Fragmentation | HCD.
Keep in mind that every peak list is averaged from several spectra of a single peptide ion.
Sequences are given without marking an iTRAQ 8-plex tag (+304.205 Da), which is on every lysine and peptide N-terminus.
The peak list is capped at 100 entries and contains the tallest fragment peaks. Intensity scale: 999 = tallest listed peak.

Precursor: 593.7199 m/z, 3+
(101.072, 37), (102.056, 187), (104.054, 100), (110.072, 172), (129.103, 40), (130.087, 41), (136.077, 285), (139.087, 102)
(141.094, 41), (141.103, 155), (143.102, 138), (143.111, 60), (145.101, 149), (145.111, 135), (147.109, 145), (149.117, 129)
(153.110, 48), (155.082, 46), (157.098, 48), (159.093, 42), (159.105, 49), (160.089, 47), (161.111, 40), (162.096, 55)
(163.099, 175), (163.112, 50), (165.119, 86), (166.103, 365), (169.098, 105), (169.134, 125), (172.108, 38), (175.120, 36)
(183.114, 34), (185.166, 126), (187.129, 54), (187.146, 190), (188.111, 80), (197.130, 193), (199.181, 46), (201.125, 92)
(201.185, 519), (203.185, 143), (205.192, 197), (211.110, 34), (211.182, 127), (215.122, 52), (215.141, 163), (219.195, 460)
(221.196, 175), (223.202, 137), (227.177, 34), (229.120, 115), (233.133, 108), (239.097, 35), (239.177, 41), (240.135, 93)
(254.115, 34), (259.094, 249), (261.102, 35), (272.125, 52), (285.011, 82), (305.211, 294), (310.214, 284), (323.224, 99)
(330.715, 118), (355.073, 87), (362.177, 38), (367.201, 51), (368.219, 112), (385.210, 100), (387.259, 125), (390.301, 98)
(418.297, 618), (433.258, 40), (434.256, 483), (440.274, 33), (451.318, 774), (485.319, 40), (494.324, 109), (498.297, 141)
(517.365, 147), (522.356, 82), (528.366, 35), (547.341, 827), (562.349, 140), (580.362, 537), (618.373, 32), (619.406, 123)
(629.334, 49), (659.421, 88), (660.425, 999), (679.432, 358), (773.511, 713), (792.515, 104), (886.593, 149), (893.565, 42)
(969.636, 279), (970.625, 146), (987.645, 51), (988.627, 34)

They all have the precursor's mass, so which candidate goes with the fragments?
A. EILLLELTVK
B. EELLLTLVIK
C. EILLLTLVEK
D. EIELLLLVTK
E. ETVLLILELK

C; EILLLTLVEK. Ion types: b and y; matched: 7 for A, 2 for B, 11 for C, 3 for D and 2 for E.

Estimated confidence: very strong
Identified fragments: 660.425 [b3] | 547.341 [b2] | 451.318 [y1] | 773.511 [b4] | 580.362 [y2] | 434.256 [b1] | 679.432 [y3] | 305.211 [intact tag] | 969.636 [b6-H2O] | 102.056 [imm. E] | 886.593 [b5] | 970.625 [b6-H2O isotope] | 562.349 [y2-H2O] | 792.515 [y4] | 987.645 [b6] | 893.565 [y5]